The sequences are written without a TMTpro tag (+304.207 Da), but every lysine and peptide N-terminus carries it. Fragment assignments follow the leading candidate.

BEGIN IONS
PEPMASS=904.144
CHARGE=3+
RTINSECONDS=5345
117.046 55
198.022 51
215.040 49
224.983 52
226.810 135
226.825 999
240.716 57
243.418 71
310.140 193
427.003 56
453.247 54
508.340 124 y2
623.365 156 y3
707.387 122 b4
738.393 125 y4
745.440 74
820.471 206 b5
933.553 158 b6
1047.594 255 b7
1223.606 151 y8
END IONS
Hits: {"SVSELLNPETLPMAWDN[Deamidated]GK": "90%"}
PTMs: deamidation on N17
Formula: C108[13C]14H194N24[15N]4O38S
Explained intensity: 41%
Bond coverage: 8 of 18
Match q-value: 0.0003
Source protein: Uncharacterized protein (Bd2211, Q6ML12)
Residues: 79-97
Protein's organism: Bdellovibrio bacteriovorus
Precursor neutral mass: 2709.410 Da
Residues whose order the peaks leave open: S1-E4, P8-L11, P12-W15, G18-K19

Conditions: The protease used was trypsin. Data were collected on Orbitrap Fusion Lumos.